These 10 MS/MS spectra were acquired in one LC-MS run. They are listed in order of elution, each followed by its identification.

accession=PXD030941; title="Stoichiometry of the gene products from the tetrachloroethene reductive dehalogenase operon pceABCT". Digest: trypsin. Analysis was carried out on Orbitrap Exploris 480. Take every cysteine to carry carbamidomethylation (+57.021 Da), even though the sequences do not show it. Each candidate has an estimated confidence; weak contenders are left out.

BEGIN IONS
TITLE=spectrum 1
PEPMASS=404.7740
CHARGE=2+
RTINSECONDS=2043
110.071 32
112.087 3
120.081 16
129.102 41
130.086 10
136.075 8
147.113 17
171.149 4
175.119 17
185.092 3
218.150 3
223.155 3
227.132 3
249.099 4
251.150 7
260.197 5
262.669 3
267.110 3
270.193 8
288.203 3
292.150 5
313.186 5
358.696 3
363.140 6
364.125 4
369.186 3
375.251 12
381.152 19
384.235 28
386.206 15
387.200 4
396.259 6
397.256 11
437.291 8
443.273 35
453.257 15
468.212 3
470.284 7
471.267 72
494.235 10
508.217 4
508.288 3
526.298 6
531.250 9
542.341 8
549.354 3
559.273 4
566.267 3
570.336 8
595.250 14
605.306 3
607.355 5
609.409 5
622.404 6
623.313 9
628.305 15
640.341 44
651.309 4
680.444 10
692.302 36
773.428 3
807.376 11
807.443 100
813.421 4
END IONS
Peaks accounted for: [(110.071, "imm(H)"), (129.102, "y1-H2O"), (130.086, "y1-NH3"), (147.113, "y1"), (260.197, "y2"), (396.259, "precursor-NH3 2+"), (397.256, "y3"), (549.354, "b5"), (609.409, "y5"), (680.444, "y6")]
First choice: KAVIHLK (90%)
Elemental formula: C38H69N11O8; Calculated mass: 807.5331 Da; Precursor error: +0.5 ppm; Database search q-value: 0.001

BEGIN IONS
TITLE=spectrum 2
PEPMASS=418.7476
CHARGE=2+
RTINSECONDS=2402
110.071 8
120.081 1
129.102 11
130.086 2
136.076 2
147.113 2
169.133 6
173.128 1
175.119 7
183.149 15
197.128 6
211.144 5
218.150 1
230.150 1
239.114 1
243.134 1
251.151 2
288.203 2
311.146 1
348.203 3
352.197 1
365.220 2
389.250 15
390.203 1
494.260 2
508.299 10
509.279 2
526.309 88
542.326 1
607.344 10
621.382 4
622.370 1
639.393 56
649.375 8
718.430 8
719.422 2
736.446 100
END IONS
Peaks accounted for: [(120.081, "imm(F)"), (129.102, "y1-H2O"), (130.086, "y1-NH3"), (147.113, "y1"), (218.150, "y2"), (230.150, "b2"), (365.220, "y3"), (494.260, "y4"), (607.344, "y5")]
First choice: TKIEFAK (90%)
Elemental formula: C39H65N9O11; Calculated mass: 835.4804 Da; Precursor error: +0.3 ppm; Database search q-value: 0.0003

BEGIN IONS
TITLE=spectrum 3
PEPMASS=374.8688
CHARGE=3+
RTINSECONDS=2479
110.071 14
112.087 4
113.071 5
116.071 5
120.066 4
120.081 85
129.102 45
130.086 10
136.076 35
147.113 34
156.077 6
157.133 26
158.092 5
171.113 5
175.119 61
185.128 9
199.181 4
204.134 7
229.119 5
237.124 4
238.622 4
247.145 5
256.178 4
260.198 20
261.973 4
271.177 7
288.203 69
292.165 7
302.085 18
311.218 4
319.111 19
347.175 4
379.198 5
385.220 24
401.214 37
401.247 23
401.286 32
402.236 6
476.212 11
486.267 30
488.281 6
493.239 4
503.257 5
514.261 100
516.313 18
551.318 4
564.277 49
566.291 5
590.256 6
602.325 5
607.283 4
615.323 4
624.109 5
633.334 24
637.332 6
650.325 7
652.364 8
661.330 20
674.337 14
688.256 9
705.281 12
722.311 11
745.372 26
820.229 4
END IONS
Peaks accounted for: [(112.087, "imm(R-NH3)"), (136.076, "imm(Y)"), (158.092, "y1-NH3"), (175.119, "y1"), (271.177, "y2-NH3"), (288.203, "y2"), (292.165, "b2"), (379.198, "b3"), (401.286, "y3"), (476.212, "b4-NH3"), (493.239, "b4"), (516.313, "y4"), (590.256, "b5-NH3"), (607.283, "b5"), (705.281, "b6-NH3"), (722.311, "b6")]
First choice: KYSNNDLLR (99%)
Elemental formula: C48H79N15O16; Calculated mass: 1121.5829 Da; Precursor error: +1.5 ppm; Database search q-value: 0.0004

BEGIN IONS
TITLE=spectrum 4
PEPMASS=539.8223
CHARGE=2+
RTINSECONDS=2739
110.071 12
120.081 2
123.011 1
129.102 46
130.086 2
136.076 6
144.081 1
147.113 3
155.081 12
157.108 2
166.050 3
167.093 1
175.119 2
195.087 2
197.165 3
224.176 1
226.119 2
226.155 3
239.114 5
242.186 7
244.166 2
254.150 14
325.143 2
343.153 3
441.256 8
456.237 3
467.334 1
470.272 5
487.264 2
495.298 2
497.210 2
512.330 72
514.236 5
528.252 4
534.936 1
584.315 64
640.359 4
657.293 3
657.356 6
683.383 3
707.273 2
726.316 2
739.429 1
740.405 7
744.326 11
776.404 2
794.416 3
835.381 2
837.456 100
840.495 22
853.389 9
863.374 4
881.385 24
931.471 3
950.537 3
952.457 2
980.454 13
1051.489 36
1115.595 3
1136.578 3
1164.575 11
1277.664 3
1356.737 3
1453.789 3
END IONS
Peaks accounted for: [(157.108, "y1-H2O"), (175.119, "y1"), (224.176, "b2-H2O"), (242.186, "b2"), (254.150, "internal PGV"), (487.264, "y5"), (584.315, "y6"), (683.383, "y7"), (740.405, "y8"), (837.456, "y9"), (950.537, "y10")]
First choice: KIPGVPGTPGR (99%)
Elemental formula: C48H83N15O13; Calculated mass: 1077.6295 Da; Precursor error: +0.5 ppm; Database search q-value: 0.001

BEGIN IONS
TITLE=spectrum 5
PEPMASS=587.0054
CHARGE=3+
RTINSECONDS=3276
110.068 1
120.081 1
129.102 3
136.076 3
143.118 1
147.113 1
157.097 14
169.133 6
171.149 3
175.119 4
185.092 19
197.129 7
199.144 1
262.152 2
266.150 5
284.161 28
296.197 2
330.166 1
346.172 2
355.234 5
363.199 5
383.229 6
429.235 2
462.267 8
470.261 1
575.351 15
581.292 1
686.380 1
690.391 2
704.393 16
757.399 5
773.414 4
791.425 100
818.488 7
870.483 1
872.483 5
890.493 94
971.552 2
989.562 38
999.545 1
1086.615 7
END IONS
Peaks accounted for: [(120.081, "imm(F)"), (129.102, "y1-H2O"), (136.076, "imm(Y)"), (147.113, "y1"), (462.267, "b8-H2O 2+"), (757.399, "b6"), (818.488, "y7"), (870.483, "b7"), (872.483, "y8-NH3")]
First choice: FRPIENIAPGVVYRK (90%)
Elemental formula: C82H131N23O20; Calculated mass: 1757.9941 Da; Precursor error: +0.2 ppm; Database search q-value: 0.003
Likely co-fragmented peptide: SPVVSELVTSR/2 at m/z 587.33, with y1 175.119, b2 185.092, y2 262.152, b3 284.161, y3 363.199, b4 383.229, b5 470.261, y5 575.351, y6 704.393, y7 791.425, y8 890.493, y9 989.562, y10 1086.615

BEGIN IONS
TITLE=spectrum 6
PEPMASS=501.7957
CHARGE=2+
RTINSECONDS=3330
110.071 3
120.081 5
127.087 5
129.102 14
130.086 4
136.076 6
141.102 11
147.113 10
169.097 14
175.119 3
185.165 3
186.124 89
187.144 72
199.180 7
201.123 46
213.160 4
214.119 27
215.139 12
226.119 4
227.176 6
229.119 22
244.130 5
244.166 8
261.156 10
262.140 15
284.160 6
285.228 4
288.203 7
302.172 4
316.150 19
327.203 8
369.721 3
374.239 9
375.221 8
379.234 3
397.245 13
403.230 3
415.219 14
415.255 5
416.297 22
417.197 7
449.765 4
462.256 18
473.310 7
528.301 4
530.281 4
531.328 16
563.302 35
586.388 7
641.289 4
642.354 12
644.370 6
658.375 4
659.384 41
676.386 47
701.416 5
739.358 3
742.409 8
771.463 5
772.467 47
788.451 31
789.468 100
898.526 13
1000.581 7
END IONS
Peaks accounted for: [(129.102, "y1-H2O"), (130.086, "y1-NH3"), (147.113, "y1"), (186.124, "a2"), (214.119, "b2"), (244.130, "y2-H2O"), (262.140, "y2"), (284.160, "internal LTS-H2O"), (302.172, "internal LTS"), (316.150, "internal SID"), (327.203, "b3"), (375.221, "y3"), (415.255, "internal LLTS"), (417.197, "internal TSID"), (462.256, "y4"), (563.302, "y5"), (658.375, "y6-H2O"), (676.386, "y6"), (771.463, "y7-H2O"), (789.468, "y7")]
First choice: NVLLTSIDK (99%)
Elemental formula: C44H79N11O15; Calculated mass: 1001.5757 Da; Precursor error: +1.1 ppm; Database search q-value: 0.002

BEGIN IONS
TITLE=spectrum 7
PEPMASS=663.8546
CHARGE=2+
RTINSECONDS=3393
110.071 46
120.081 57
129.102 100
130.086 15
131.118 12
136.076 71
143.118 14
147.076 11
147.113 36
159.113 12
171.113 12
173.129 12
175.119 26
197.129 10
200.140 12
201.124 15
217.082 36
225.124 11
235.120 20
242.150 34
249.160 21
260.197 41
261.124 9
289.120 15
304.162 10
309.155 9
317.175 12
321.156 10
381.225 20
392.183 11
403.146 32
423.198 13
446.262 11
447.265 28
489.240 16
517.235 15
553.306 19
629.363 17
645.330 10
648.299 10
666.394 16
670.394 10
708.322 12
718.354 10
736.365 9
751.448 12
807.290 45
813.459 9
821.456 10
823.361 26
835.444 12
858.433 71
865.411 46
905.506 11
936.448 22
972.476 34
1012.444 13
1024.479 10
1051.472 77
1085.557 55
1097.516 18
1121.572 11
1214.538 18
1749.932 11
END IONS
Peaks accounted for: [(175.119, "y1"), (225.124, "b2-NH3"), (242.150, "b2"), (304.162, "y2"), (648.299, "y5"), (858.433, "y7"), (972.476, "y8"), (1085.557, "y9")]
First choice: LQLNPLTQDER (99%)
Elemental formula: C56H95N17O20; Calculated mass: 1325.6939 Da; Precursor error: +0.5 ppm; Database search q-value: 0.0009
Likely co-fragmented peptide: IYDLDSDMVTR/2 at m/z 664.31, with b3 392.183, y7 823.361, y8 936.448, y9 1051.472, y10 1214.538

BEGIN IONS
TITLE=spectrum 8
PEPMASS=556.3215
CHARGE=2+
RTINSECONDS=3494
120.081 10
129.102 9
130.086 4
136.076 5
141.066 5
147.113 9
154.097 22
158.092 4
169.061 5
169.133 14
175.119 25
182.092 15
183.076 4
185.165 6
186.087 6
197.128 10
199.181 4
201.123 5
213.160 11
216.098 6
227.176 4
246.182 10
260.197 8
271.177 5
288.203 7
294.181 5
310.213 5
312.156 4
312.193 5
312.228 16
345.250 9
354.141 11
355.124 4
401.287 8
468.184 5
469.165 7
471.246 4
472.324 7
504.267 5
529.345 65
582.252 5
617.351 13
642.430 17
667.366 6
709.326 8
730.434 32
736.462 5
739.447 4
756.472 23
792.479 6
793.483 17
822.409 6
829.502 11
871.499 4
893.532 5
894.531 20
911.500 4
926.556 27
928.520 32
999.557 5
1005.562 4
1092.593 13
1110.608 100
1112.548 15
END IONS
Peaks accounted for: [(129.102, "y1-H2O"), (130.086, "y1-NH3"), (147.113, "y1"), (158.092, "a2"), (169.061, "b2-NH3"), (186.087, "b2"), (260.197, "y2"), (504.267, "y4"), (617.351, "y5"), (730.434, "y6"), (829.502, "y7"), (926.556, "y8")]
First choice: ANPVIIEDLK (99%)
Elemental formula: C50H86N12O16; Calculated mass: 1110.6285 Da; Precursor error: -0.0 ppm; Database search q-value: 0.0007

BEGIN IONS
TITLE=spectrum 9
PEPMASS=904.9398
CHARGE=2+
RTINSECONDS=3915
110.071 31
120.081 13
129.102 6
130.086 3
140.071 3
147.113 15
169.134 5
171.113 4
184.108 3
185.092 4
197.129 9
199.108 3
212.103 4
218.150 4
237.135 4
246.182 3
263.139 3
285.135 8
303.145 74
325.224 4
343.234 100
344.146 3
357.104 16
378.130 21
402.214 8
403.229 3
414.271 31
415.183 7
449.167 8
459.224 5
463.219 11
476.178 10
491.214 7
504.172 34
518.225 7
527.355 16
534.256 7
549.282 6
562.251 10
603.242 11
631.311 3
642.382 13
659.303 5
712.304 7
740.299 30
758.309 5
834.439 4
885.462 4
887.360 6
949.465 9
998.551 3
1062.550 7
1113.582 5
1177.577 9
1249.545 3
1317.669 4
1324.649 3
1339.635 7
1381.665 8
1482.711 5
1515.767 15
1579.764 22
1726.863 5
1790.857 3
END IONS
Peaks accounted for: [(120.081, "imm(F)"), (129.102, "y1-H2O"), (130.086, "y1-NH3"), (147.113, "y1"), (212.103, "b2-H2O"), (218.150, "y2"), (834.439, "y7"), (885.462, "y8-CH4SO"), (949.465, "y8"), (998.551, "y9-CH4SO"), (1062.550, "y9"), (1113.582, "y10-CH4SO"), (1177.577, "y10"), (1317.669, "y12-CH4SO"), (1324.649, "y11"), (1381.665, "y12"), (1482.711, "y13"), (1515.767, "y14-CH4SO"), (1579.764, "y14")]
First choice: QTPTGFDIDLM(ox)NEIAK (90%)
Elemental formula: C78H125N19O28S; Calculated mass: 1807.8662 Da; Precursor error: -0.6 ppm; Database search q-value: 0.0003

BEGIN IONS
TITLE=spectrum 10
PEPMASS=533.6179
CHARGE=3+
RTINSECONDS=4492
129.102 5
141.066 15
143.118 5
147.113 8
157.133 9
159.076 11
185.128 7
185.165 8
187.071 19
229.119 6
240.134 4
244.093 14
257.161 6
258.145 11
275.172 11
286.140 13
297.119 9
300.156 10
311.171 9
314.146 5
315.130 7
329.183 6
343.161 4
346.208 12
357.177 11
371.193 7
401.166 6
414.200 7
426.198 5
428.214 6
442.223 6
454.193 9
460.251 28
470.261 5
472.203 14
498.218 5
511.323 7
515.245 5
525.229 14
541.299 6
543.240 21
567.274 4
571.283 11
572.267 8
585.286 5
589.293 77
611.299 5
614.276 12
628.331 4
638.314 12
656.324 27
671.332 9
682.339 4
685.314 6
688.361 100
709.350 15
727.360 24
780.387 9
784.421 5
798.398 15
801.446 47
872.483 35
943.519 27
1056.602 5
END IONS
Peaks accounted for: [(129.102, "y1-H2O"), (147.113, "y1"), (157.133, "internal AL-CO"), (159.076, "a2"), (185.128, "internal AL"), (187.071, "b2"), (229.119, "internal LD"), (244.093, "b3"), (257.161, "y2-H2O"), (258.145, "y2-NH3"), (275.172, "y2"), (286.140, "internal DGL"), (297.119, "internal ENA-H2O"), (300.156, "internal LDA"), (314.146, "internal NAQ"), (315.130, "internal ENA"), (329.183, "y3-NH3"), (343.161, "internal VEN"), (346.208, "y3"), (357.177, "b4"), (371.193, "internal DALA"), (401.166, "internal DGLD"), (414.200, "internal VENA"), (454.193, "b5-H2O"), (460.251, "y4"), (472.203, "b5"), (515.245, "a6"), (525.229, "b6-H2O"), (543.240, "b6"), (571.283, "y5-H2O"), (572.267, "y5-NH3"), (589.293, "y5"), (628.331, "a7"), (638.314, "b7-H2O"), (656.324, "b7"), (671.332, "y6-NH3"), (688.361, "y6"), (709.350, "b8-H2O"), (727.360, "b8"), (780.387, "b9-H2O"), (784.421, "y7-NH3"), (798.398, "b9"), (801.446, "y7"), (872.483, "y8"), (943.519, "y9"), (1056.602, "y10")]
First choice: ADGLDALAALVENAQK (99%)
Elemental formula: C68H115N19O25; Calculated mass: 1597.8312 Da; Precursor error: +0.4 ppm; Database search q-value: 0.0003